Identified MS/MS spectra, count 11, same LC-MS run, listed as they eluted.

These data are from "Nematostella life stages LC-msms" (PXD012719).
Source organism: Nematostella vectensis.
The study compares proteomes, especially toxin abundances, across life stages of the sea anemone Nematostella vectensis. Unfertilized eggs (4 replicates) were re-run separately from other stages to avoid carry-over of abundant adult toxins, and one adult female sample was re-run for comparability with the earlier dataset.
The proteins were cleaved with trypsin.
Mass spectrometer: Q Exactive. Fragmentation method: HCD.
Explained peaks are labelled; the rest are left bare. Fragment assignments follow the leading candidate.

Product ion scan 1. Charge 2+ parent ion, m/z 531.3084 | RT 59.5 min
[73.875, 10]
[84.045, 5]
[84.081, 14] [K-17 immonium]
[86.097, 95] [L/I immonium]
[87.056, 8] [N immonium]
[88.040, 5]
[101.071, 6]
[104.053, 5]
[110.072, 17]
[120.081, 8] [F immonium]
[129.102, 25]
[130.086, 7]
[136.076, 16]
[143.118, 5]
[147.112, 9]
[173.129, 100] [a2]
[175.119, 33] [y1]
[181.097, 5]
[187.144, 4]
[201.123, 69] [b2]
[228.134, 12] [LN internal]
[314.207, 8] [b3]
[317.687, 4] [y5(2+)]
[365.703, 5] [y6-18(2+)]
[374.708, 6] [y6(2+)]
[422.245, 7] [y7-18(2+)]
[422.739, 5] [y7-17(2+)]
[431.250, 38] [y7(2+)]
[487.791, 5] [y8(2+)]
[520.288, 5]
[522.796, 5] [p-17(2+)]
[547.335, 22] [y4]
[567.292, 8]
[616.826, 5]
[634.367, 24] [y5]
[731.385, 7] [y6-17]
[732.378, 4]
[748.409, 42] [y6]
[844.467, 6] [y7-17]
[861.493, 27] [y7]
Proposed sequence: SLLNSPFKR
Estimated confidence: 99%

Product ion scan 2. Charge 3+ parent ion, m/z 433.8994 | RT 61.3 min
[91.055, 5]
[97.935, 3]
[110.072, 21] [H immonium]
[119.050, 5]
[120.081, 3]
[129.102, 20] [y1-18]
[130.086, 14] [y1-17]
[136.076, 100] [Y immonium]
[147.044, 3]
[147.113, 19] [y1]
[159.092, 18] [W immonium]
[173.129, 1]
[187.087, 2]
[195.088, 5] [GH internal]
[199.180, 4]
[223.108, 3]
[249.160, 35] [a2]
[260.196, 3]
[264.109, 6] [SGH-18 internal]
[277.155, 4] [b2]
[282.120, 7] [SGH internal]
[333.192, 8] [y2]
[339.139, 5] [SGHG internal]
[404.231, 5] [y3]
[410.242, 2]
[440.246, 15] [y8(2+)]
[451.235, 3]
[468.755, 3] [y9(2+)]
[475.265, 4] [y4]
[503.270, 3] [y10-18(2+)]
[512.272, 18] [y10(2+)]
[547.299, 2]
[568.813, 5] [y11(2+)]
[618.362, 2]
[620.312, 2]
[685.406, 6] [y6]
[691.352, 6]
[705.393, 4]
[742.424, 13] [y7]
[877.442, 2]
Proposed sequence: YISGHGPLAAWK
Estimated confidence: 99%

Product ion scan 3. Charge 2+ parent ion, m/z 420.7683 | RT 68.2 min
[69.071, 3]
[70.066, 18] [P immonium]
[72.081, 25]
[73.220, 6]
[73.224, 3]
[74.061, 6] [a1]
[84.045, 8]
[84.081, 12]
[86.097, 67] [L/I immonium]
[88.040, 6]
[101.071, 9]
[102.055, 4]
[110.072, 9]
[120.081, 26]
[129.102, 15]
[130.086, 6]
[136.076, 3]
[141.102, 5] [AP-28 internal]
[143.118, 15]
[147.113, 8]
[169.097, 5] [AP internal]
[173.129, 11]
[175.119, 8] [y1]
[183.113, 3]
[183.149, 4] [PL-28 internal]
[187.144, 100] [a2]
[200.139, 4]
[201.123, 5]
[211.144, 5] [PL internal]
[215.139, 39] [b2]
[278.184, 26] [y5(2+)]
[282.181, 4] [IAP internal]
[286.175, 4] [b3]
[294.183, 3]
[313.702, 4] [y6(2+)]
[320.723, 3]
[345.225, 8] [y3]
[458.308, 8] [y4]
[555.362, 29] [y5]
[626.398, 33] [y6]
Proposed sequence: TIAPLIGR
Estimated confidence: 99%

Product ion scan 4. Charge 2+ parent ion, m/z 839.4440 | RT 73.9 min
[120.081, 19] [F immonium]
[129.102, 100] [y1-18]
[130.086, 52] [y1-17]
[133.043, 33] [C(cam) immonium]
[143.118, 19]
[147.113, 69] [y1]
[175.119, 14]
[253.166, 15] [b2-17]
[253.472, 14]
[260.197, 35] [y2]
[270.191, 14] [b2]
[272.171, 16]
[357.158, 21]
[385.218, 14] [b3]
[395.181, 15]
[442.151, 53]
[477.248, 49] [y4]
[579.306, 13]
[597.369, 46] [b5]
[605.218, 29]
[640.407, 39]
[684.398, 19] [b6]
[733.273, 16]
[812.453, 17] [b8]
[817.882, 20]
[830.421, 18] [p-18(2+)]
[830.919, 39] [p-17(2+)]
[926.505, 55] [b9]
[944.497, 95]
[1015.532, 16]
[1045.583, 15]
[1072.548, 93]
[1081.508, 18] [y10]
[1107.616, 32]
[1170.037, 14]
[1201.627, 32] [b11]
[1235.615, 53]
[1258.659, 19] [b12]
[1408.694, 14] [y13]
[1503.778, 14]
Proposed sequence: IRDVISGANFQGC[Carbamidomethyl]LK
Estimated confidence: 99%

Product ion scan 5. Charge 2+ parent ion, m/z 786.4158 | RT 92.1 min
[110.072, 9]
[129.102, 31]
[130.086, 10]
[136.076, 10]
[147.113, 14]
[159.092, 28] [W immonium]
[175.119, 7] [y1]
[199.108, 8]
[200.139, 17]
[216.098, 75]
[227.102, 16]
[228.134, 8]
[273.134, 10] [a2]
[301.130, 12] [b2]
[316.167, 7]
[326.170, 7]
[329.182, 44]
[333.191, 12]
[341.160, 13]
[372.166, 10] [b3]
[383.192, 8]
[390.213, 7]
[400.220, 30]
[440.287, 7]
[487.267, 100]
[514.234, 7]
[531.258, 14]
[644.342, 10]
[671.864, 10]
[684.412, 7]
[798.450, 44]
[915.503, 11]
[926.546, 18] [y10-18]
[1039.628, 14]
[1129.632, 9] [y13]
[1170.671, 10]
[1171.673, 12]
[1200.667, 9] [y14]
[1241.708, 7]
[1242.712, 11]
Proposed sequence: NWAAGGAASGALIGISR
Estimated confidence: 90%

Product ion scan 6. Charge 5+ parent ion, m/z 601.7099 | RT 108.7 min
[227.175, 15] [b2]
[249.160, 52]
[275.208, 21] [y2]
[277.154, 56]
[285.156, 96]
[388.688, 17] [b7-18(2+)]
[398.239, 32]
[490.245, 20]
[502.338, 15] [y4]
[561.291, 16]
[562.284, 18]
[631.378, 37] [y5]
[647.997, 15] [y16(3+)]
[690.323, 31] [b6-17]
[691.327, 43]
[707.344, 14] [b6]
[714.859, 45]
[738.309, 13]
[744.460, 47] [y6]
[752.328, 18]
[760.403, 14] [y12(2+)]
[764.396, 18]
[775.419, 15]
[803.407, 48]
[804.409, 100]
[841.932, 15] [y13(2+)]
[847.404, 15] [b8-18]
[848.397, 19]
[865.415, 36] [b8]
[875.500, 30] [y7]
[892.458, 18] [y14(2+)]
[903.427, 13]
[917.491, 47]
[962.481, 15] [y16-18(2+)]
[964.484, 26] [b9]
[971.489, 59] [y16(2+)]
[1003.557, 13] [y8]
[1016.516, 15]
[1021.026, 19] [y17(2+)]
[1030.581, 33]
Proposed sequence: LLDHNNSAVVGTTYKDLC[Carbamidomethyl]QMIENIKK
Estimated confidence: 99%

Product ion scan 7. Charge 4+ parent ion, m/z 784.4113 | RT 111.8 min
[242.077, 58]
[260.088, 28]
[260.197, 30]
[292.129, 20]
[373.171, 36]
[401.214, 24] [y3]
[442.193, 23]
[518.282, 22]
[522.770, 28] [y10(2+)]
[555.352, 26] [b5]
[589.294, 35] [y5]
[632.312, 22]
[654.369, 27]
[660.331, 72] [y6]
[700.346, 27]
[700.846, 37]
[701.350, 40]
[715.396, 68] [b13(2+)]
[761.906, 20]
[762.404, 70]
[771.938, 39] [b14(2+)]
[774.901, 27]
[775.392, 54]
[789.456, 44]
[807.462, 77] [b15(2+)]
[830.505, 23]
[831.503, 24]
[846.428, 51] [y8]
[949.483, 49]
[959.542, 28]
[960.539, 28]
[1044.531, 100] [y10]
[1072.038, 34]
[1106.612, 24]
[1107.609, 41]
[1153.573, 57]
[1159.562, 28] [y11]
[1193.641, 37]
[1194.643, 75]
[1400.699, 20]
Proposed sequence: KLDVVPPHVIMEALAYQADPTSVASTPER
Estimated confidence: 90%

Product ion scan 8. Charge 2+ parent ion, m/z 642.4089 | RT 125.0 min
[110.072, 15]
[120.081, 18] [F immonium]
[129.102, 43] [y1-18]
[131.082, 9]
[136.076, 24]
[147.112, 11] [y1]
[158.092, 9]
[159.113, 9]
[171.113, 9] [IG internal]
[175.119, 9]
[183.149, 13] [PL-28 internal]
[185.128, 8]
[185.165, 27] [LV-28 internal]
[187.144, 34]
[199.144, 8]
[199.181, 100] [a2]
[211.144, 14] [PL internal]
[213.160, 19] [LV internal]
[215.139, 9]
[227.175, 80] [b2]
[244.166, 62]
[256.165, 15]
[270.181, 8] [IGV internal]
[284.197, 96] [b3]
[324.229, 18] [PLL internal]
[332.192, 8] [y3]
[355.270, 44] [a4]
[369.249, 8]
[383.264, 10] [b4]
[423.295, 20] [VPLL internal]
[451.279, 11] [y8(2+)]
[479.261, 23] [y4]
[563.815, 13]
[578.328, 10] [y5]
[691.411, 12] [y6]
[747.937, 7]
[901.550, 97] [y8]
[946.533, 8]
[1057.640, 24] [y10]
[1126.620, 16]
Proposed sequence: LIGVPLLVFANK
Estimated confidence: 99%

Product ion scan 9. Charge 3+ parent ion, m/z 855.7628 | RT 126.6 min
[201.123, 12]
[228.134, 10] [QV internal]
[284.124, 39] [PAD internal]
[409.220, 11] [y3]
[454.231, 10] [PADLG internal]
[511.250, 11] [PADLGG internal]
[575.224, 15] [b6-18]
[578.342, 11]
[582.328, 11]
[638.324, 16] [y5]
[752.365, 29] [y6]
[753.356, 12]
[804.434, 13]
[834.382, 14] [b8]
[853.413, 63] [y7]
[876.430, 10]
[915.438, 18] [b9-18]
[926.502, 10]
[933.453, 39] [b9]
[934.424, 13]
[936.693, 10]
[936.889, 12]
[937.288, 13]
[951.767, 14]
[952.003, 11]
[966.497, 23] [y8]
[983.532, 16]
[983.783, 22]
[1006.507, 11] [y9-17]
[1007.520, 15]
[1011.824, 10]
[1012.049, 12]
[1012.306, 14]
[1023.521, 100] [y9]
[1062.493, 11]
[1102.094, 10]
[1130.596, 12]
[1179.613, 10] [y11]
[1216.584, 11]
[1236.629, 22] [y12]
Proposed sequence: EMGAFGLQVPADLGGVGLTNTQYAR
Estimated confidence: 90%

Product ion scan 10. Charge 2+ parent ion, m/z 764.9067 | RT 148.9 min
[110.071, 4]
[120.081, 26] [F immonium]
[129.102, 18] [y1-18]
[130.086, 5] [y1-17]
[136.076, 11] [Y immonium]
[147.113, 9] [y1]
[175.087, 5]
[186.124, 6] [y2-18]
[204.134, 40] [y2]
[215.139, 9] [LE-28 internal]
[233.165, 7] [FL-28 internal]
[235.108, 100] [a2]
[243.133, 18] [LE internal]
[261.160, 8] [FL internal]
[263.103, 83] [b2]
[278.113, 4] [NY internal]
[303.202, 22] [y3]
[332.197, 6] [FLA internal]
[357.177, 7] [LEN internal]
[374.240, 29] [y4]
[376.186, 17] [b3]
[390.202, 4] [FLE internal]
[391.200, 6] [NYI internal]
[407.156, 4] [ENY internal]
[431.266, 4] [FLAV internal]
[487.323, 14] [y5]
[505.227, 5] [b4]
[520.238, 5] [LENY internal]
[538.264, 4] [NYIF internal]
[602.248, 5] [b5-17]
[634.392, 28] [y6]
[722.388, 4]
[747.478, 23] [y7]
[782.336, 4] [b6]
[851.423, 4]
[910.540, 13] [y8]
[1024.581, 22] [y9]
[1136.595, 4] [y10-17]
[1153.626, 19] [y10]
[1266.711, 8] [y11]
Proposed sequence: DFLENYIFLAVGK
Estimated confidence: 99%

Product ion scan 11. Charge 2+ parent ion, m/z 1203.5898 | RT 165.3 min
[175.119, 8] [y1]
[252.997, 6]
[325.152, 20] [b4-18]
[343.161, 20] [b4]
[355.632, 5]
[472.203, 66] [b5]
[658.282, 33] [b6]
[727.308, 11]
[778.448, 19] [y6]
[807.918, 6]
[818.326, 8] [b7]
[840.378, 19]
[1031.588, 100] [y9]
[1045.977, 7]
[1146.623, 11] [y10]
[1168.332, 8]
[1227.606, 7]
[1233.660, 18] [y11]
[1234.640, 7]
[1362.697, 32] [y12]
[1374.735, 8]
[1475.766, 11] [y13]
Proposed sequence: [Acetyl]-AASAEWC[Carbamidomethyl]LIESDPGVFTELIR
Estimated confidence: 99%